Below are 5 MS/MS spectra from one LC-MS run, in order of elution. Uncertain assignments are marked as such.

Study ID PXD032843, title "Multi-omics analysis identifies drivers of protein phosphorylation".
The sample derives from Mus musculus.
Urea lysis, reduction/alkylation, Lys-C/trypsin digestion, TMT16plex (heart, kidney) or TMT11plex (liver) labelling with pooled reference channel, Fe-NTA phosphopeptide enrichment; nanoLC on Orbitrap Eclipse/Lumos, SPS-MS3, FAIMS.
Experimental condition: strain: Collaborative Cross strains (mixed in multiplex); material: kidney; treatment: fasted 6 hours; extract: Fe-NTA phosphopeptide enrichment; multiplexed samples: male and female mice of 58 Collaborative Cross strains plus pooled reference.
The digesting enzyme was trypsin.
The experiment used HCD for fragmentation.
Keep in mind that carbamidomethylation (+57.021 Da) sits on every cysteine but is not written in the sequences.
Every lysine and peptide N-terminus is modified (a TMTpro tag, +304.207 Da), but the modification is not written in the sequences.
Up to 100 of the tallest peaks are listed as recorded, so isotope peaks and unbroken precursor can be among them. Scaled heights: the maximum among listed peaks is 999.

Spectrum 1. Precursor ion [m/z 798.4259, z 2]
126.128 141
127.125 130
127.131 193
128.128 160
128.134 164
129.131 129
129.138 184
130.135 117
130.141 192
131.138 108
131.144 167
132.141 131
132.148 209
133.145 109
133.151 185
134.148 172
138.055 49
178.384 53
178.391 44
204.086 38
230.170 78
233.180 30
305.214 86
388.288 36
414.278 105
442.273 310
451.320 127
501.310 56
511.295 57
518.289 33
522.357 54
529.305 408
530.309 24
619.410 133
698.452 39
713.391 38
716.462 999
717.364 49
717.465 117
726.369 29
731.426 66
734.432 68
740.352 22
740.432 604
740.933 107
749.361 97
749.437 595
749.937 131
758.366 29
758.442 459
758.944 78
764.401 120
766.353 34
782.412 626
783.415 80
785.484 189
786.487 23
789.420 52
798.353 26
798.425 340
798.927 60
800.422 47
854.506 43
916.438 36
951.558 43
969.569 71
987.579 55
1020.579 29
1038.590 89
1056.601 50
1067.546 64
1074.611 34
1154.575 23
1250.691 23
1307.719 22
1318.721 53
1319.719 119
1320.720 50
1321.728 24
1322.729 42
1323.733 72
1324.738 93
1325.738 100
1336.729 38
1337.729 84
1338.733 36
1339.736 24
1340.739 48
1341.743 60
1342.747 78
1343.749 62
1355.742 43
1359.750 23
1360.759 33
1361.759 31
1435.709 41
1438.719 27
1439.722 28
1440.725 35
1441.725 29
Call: HSPSS(+79.97)PPAK
Certainty: firm, 98%
Annotated peaks: 126.128 reporter | 127.125 reporter | 127.131 reporter | 128.128 reporter | 128.134 reporter | 129.131 reporter | 129.138 reporter | 130.135 reporter | 130.141 reporter | 131.138 reporter | 131.144 reporter | 132.141 reporter | 132.148 reporter | 133.145 reporter | 133.151 reporter | 134.148 reporter | 305.214 whole tag | 414.278 a1 | 442.273 b1 | 451.320 y1 | 501.310 a2 | 511.295 b2-H2O | 522.357 y2 | 529.305 b2 | 530.309 b2+i | 619.410 y3 | 698.452 y4-H2O | 713.391 b4 | 716.462 y4 | 717.465 y4+i | 749.437 precursor-H3PO4^2 | 749.937 precursor-H3PO4^2+i | 782.412 b5-H3PO4 | 783.415 b5-H3PO4+i | 785.484 y5-H3PO4 | 786.487 y5-H3PO4+i | 789.420 precursor-H2O^2 | 798.425 precursor^2 | 798.927 precursor^2+i | 969.569 y7-H3PO4 | 1056.601 y8-H3PO4 | 1067.546 y7 | 1154.575 y8

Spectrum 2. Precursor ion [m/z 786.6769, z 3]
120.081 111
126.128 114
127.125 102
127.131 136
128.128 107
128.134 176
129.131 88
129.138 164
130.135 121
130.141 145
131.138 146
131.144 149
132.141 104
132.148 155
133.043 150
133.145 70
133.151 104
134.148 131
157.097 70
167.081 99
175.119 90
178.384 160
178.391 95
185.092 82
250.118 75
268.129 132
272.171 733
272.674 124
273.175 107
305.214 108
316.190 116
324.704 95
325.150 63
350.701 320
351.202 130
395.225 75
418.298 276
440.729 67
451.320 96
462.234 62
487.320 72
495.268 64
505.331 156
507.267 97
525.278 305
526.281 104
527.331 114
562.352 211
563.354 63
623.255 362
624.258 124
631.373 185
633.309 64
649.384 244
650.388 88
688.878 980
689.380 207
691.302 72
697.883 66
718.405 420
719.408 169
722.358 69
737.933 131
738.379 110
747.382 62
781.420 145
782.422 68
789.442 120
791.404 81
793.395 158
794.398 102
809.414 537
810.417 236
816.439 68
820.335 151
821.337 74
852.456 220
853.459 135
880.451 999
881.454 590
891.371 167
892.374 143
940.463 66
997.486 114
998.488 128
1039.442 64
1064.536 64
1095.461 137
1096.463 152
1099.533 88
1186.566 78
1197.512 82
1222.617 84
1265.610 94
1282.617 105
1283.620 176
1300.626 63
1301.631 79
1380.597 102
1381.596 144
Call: LSGSCAPSTGFAS(+79.97)QPSS(+79.97)PR
Certainty: good, 95%
Annotated peaks: 120.081 immonium F | 126.128 reporter | 127.125 reporter | 127.131 reporter | 128.128 reporter | 128.134 reporter | 129.131 reporter | 129.138 reporter | 130.135 reporter | 130.141 reporter | 131.138 reporter | 131.144 reporter | 132.141 reporter | 132.148 reporter | 133.043 immonium C(cam) | 133.145 reporter | 133.151 reporter | 134.148 reporter | 157.097 int PS-CO | 167.081 int PS-H2O | 175.119 y1 | 185.092 int PS | 272.171 y2 | 273.175 y2+i | 305.214 whole tag | 418.298 b1 | 487.320 b2-H2O | 505.331 b2 | 525.278 y5-H3PO4 | 526.281 y5-H3PO4+i | 562.352 b3 | 563.354 b3+i | 623.255 y5 | 624.258 y5+i | 631.373 b4-H2O | 649.384 b4 | 650.388 b4+i | 781.420 a5 | 782.422 a5+i | 791.404 b5-H2O | 809.414 b5 | 810.417 b5+i | 820.335 y7-H3PO4 | 821.337 y7-H3PO4+i | 852.456 a6 | 853.459 a6+i | 880.451 b6 | 881.454 b6+i | 891.371 y8-H3PO4 | 892.374 y8-H3PO4+i | 1064.536 b8 | 1095.461 y10-H3PO4 | 1096.463 y10-H3PO4+i | 1380.597 y13-H3PO4 | 1381.596 y13-H3PO4+i

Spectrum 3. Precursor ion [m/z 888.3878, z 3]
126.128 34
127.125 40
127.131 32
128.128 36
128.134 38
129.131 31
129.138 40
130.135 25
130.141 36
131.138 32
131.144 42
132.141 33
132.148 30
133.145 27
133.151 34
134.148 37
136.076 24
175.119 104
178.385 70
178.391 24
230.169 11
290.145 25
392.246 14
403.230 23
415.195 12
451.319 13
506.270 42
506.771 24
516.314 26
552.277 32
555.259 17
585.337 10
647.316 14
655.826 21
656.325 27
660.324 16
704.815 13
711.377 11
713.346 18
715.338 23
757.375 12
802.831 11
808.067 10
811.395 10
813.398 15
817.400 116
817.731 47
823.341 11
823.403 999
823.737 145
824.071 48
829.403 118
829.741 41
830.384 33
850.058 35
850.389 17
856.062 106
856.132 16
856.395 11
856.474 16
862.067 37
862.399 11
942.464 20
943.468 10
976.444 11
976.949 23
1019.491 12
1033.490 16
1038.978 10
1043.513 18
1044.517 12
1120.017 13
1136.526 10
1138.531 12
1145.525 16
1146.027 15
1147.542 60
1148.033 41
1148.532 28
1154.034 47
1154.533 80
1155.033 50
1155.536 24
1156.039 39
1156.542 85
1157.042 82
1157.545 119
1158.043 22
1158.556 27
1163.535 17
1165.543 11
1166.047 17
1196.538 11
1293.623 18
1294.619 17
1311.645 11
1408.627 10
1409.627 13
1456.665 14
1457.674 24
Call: SCYNLTNPSDS(+79.97)GRGSS(+79.97)LLDR
Certainty: tentative, 45%
Other candidates: SCYNLTNPSDSGRGS(+79.97)S(+79.97)LLDR (tentative, 40%); SCYNLTNPSDS(+79.97)GRGS(+79.97)SLLDR (speculative, 10%)
The fragments leave the site open.
Annotated peaks for the first candidate: 126.128 reporter | 127.125 reporter | 127.131 reporter | 128.128 reporter | 128.134 reporter | 129.131 reporter | 129.138 reporter | 130.135 reporter | 130.141 reporter | 131.138 reporter | 131.144 reporter | 132.141 reporter | 132.148 reporter | 133.145 reporter | 133.151 reporter | 134.148 reporter | 136.076 immonium Y | 175.119 y1 | 290.145 y2 | 392.246 b1 | 403.230 y3 | 516.314 y4 | 552.277 b2 | 555.259 y10-H3PO4^2 | 585.337 y5-H3PO4 | 704.815 y13-H3PO4^2 | 715.338 b3 | 942.464 b5 | 943.468 b5+i | 1043.513 b6 | 1044.517 b6+i | 1408.627 y13-H3PO4 | 1409.627 y13-H3PO4+i | 1456.665 b10 | 1457.674 b10+i

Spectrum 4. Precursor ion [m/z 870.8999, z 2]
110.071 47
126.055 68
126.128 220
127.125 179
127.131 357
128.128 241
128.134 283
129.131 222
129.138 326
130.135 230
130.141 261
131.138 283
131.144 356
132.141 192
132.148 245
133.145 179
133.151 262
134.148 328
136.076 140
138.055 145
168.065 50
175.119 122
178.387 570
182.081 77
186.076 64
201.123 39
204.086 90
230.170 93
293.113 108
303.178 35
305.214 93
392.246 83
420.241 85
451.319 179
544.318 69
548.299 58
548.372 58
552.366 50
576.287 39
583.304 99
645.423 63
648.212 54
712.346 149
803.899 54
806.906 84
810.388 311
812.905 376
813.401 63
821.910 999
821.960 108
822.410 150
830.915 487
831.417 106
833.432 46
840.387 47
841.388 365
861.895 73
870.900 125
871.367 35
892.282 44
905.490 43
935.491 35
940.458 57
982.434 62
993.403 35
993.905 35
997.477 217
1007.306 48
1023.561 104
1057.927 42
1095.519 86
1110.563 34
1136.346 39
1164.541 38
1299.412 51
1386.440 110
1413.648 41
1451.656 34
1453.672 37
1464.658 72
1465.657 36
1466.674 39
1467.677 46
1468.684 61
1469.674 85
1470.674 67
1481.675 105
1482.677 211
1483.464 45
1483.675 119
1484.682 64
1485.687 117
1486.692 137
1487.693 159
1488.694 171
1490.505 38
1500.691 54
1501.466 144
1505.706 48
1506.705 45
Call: SSS(+79.97)LGDFSWSQR
Certainty: fair, 70%
Other candidates: SS(+79.97)SLGDFSWSQR (speculative, 25%); S(+79.97)SSLGDFSWSQR (speculative, 5%)
The fragments leave the site open.
Annotated peaks for the first candidate: 126.128 reporter | 127.125 reporter | 127.131 reporter | 128.128 reporter | 128.134 reporter | 129.131 reporter | 129.138 reporter | 130.135 reporter | 130.141 reporter | 131.138 reporter | 131.144 reporter | 132.141 reporter | 132.148 reporter | 133.145 reporter | 133.151 reporter | 134.148 reporter | 175.119 y1 | 303.178 y2 | 305.214 whole tag | 392.246 b1 | 548.299 b3-H3PO4 | 576.287 y4 | 810.388 y6 | 821.910 precursor-H3PO4^2 | 822.410 precursor-H3PO4^2+i | 833.432 b6-H3PO4 | 861.895 precursor-H2O^2 | 870.900 precursor^2 | 982.434 y8 | 1095.519 y9 | 1164.541 y10-H3PO4

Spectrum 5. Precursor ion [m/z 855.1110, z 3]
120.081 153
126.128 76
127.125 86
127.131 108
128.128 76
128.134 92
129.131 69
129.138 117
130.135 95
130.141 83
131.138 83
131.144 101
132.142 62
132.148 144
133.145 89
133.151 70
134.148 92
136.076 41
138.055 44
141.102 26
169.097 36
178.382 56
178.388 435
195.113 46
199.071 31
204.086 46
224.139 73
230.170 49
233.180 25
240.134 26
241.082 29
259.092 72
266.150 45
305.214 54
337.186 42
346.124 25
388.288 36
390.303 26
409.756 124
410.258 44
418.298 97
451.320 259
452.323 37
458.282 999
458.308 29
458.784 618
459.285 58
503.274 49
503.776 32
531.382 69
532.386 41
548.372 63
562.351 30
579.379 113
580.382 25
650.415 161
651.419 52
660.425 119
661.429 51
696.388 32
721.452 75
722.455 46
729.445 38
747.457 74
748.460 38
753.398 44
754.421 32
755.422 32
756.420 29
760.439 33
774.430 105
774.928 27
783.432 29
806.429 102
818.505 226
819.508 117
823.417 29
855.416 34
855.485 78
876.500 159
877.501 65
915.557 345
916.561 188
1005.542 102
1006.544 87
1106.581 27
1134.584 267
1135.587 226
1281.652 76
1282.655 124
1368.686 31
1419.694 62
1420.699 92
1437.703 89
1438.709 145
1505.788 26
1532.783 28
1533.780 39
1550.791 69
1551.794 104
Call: IIESEEEFSS(+79.97)LPPAAQK
Certainty: fair, 70%
Other candidates: IIESEEEFS(+79.97)SLPPAAQK (speculative, 25%)
The fragments leave the site open.
Annotated peaks for the first candidate: 120.081 immonium F | 126.128 reporter | 127.125 reporter | 127.131 reporter | 128.128 reporter | 128.134 reporter | 129.131 reporter | 129.138 reporter | 130.135 reporter | 130.141 reporter | 131.138 reporter | 131.144 reporter | 132.142 reporter | 132.148 reporter | 133.145 reporter | 133.151 reporter | 134.148 reporter | 141.102 int PA-CO | 169.097 int PA | 195.113 int PP | 240.134 int PAA | 241.082 int EE-H2O | 259.092 int EE | 266.150 int PPA | 305.214 whole tag | 337.186 int PPAA | 346.124 int ESE | 390.303 a1 | 409.756 y5^2 | 410.258 y5^2+i | 418.298 b1 | 451.320 y1 | 452.323 y1+i | 458.282 y6^2 | 458.784 y6^2+i | 459.285 y6^2+2i | 531.382 b2 | 532.386 b2+i | 562.351 y2-NH3 | 579.379 y2 | 580.382 y2+i | 650.415 y3 | 651.419 y3+i | 660.425 b3 | 661.429 b3+i | 721.452 y4 | 722.455 y4+i | 729.445 b4-H2O | 747.457 b4 | 748.460 b4+i | 818.505 y5 | 819.508 y5+i | 876.500 b5 | 877.501 b5+i | 915.557 y6 | 916.561 y6+i | 1005.542 b6 | 1006.544 b6+i | 1106.581 a7 | 1134.584 b7 | 1135.587 b7+i | 1281.652 b8 | 1368.686 b9 | 1437.703 b10-H3PO4 | 1438.709 b10-H3PO4+i | 1550.791 b11-H3PO4 | 1551.794 b11-H3PO4+i